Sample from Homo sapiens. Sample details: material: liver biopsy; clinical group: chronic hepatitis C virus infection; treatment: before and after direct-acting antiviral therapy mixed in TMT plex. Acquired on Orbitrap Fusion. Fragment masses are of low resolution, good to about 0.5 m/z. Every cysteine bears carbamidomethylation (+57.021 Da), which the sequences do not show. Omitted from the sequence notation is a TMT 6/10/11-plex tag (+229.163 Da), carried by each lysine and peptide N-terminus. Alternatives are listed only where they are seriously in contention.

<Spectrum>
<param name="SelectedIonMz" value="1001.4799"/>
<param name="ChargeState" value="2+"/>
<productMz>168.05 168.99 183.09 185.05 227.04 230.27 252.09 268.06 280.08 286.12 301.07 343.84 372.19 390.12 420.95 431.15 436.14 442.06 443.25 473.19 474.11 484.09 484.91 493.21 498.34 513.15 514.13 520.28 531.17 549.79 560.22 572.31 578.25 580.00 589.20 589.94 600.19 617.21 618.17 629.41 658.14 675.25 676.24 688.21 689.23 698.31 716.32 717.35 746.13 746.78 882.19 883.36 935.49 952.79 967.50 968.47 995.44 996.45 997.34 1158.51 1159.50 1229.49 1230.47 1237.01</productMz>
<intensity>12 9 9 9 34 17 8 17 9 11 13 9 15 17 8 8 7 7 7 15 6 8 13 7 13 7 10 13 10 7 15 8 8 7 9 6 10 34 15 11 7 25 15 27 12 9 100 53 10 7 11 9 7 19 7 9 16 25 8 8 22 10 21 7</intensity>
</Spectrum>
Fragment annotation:
| m/z | ion |
|---|---|
| 227.04 | y2 |
| 390.12 | y3 |
| 578.25 | y5 |
| 675.25 | y6 |
| 746.13 | y7 |
| 301.07 | b1 |
| 372.19 | b2 |
| 473.19 | b3 |
| 560.22 | b4 |
| 617.21 | b5 |
| 716.32 | b6 |
| 658.14 | y6-NH3 |
| 698.31 | b6-H2O |
| 995.44 | b9-H3PO4 |
| 1158.51 | b10-H3PO4 |
| 1229.49 | b11-H3PO4 |
| 589.20 | a5 |
| 618.17 | b5 M+1 |
| 676.24 | y6 M+1 |
| 717.35 | b6 M+1 |
Peptide: AATSGVPS(+79.97)IYAPSTYAH
Match confidence: 99%
Formula: C84[13C]4H134N20[15N]O30P
Monoisotopic mass: 2000.9448 Da
Error: +0.2 ppm
Bond coverage: 11 of 16
Protein match: Lipolysis-stimulated lipoprotein receptor (LSR, Q86X29)
Protein positions: 314-330
Taxon: Homo sapiens
Order not fixed by the main ion series: P7-Y10, S13-T14, A16-H17